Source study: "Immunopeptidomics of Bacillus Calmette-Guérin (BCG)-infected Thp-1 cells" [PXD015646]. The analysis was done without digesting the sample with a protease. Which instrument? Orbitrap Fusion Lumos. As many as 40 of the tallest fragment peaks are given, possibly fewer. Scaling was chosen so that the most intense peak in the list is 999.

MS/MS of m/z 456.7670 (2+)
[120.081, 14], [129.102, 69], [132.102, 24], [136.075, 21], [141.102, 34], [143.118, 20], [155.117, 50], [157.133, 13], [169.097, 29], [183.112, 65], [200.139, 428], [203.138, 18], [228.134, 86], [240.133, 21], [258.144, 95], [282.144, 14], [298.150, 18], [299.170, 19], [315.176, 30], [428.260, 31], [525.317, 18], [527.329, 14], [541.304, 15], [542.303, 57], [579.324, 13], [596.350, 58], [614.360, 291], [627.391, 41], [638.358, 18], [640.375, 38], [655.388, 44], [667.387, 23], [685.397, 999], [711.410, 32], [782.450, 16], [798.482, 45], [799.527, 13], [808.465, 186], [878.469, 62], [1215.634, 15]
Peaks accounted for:
- 258.144: y(3)
- 527.329: y(5)
- 614.360: y(6)
- 685.397: y(7)
- 798.482: y(8)
- 228.134: b(2)
- 299.170: b(3)
- 542.303: b(5)
- 655.388: b(6)
- 240.133: y(3)-18
- 596.350: y(6)-18
- 667.387: y(7)-18
- 282.144: b(3)-17
- 638.358: b(6)-17
- 200.139: a(2)
- 627.391: a(6)
- 141.102: int(PA-28)
- 169.097: int(PA)
- 315.176: int(ASR)
- 428.260: int(LASR)
Top candidate: NLASRIPAA (prob. 99%)
Chemical formula: C39H69N13O12 | Calculated mass: 911.5189 Da | Precursor mass error: +0.6 ppm | Matched intensity: 77% | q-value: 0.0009 | Order not shown by the fragments: P7-A9